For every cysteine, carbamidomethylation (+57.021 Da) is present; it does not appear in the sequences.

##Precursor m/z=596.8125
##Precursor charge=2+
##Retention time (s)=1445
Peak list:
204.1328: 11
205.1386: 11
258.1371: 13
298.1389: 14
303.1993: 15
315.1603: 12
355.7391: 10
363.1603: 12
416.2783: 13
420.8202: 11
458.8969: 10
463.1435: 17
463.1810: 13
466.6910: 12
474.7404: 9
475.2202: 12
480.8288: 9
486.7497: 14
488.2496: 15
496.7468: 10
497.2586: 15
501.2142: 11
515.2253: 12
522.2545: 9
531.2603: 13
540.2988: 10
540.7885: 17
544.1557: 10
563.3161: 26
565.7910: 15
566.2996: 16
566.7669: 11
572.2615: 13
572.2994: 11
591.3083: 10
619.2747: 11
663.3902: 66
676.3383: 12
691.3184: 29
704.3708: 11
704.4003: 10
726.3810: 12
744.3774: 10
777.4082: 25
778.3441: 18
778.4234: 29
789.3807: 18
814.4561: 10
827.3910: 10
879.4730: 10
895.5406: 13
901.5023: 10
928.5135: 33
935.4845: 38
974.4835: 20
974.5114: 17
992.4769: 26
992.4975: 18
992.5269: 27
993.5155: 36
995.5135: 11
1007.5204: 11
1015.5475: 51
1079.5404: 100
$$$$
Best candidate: ISGGTDVM[Oxidation]IVGK
Estimated probability: 99%
Molecular formula: C50H89N13O18S
Error: -5.4 ppm
Bonds covered: 9 of 11
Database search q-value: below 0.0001
Cleavage: one end was not made by the enzyme
Residues the ladder does not order: D6-V7, G11-K12
Matched peaks:
204.1328 → y_2
258.1371 → b_3
303.1993 → y_3
315.1603 → b_4
416.2783 → y_4
463.1810 → int TDVM[Oxidation]
475.2202 → int DVM[Oxidation]I
496.7468 → y_10 2+
531.2603 → y_11-H2O 2+
563.3161 → y_5
777.4082 → y_7
814.4561 → y_8-CH4SO
935.4845 → y_9
974.4835 → y_10-H2O
992.4975 → y_10
1079.5404 → y_11

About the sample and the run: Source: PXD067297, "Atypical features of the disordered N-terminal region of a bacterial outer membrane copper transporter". Origin (species): Caulobacter vibrioides NA1000. Sample details: strain: NA1000; medium: PYE. Proteolysis: trypsin. Acquired on timsTOF Pro.